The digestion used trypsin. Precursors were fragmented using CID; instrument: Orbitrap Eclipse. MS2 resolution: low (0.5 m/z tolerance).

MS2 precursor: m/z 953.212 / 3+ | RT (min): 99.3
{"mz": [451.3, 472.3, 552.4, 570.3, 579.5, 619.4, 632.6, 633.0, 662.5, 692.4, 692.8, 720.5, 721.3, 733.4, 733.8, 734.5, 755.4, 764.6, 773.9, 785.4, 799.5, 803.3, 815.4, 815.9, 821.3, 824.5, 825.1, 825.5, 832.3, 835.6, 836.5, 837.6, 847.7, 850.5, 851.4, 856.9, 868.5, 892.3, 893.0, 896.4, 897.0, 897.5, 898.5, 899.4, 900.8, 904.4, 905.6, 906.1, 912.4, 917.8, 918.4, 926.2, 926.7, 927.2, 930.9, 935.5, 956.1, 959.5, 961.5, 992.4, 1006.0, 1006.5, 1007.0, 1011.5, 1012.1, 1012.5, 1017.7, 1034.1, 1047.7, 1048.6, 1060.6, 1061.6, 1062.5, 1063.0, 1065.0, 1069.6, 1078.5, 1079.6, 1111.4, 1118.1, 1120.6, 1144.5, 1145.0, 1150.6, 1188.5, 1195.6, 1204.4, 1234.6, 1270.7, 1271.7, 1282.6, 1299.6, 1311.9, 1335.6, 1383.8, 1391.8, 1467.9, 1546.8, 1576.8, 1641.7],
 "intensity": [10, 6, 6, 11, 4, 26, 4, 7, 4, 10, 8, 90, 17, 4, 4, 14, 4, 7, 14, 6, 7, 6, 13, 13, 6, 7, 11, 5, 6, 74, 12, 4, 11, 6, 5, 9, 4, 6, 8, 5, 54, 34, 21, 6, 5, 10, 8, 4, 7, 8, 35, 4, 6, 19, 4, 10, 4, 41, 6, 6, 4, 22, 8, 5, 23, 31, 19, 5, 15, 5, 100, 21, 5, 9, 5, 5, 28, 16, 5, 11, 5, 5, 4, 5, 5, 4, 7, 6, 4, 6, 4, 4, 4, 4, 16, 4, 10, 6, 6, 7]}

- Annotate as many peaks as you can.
  y1 = 451.3 | y2 = 552.4 | b11(2+) = 692.4 | y4 = 720.5 | y4 iso1 = 721.3 | b12(2+) = 773.9 | b13-18(2+) = 815.4 | b13(2+) = 824.5 | y5 = 835.6 | y5 iso1 = 836.5 | b14-18(2+) = 897.0 | b6 = 904.4 | b14(2+) = 906.1 | b7 = 961.5 | b16(2+) = 1012.5 | y7 = 1047.7 | y7 iso1 = 1048.6 | b8 = 1060.6 | b8 iso1 = 1061.6 | b17(2+) = 1069.6 | b18(2+) = 1118.1 | b10 = 1270.7 | y9 = 1311.9 | b11 = 1383.8 | b12 = 1546.8

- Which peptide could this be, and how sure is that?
  - (+304.21)-VEQAATGVPIIYTYVLDPATK(+304.21) - secure

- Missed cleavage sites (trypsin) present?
  The peptide contains none.

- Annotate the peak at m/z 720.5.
  The ion y4 accounts for m/z 720.5: the last 4 residues (PATK), charge 1+.

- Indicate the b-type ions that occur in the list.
  b6, b7, b8, b10, b11, b12, b13, b14, b16, b17 and b18.

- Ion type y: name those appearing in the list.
  y1, y2, y4, y5, y7 and y9.